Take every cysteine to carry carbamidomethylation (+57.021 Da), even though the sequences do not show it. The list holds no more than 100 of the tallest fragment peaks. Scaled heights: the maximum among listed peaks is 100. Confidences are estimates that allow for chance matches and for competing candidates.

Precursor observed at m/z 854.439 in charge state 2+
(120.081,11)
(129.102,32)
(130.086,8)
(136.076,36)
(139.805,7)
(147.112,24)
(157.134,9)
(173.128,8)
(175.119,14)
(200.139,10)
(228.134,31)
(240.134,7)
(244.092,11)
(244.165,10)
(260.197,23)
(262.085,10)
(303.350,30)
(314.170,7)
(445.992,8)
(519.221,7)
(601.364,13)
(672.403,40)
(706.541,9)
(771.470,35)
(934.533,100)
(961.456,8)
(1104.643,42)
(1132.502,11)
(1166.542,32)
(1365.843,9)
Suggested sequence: LNDNM(+15.99)GIYVANQVIK - secure
Mods: oxidation on M5 | Chemical formula: C74H122N20O24S | Calculated mass: 1706.8662 Da | Share of listed intensity explained: 67% | Cleavages seen: 8 of 14 | Order not shown by the fragments: L1-N2, D3-M5, G6-I7, N11-V13
Identified fragments:
y1-H2O	129.102
y1-NH3	130.086
immonium Y	136.076
y1	147.112
a2	200.139
b2	228.134
y2	260.197
internal NM(+15.99)	262.085
y5	601.364
y6	672.403
y7	771.470
y8	934.533
y10	1104.643

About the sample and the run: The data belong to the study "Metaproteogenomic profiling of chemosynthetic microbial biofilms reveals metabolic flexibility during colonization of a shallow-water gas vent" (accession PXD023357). Metaproteogenomic study of filamentous chemosynthetic microbial biofilms at a shallow-water CO2/H2S gas vent, comparing a young biofilm (grown 4 days on glass slides) with an established filament community on rocks. One sample of each stage was analysed by label-free metaproteomics, with metagenomes used for protein identification. Sample details: organism: microbial mat metagenome (Epsilon- and Gammaproteobacteria); material: filamentous microbial biofilm; setting: shallow-water marine gas vent, about 3 m depth; extract: total protein, Laemmli buffer and urea, in-gel trypsin digest; method: label-free nanoLC-MS/MS, C18, Q Exactive HF, data-dependent acquisition. Proteins were subjected to digestion with trypsin.